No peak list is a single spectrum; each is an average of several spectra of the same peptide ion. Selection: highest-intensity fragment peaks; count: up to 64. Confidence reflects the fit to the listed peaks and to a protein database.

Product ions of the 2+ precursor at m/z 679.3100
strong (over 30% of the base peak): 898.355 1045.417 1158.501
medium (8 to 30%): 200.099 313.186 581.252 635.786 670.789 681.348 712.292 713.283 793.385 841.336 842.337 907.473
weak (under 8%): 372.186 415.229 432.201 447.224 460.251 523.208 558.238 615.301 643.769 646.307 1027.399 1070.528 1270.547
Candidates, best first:
* AQLFGEMMESSK - 0.99
Intensity explained: 80% | Bonds covered: 7 of 11
Interpreted peaks: y5 (581.252), y6 (712.292), y7 (841.336), y8 (898.355), y9 (1045.417), y9^2 (523.208), y10 (1158.501), y11^2 (643.769), b2 (200.099), b3 (313.186), b4 (460.251), b6 (646.307), y4-H2O (432.201), y9-H2O (1027.399), precursor-NH3^2 (670.789), internal LFGE (447.224), y6 iso1 (713.283)

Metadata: The sample originates from Zea mays. Ion dissociation was performed by CID.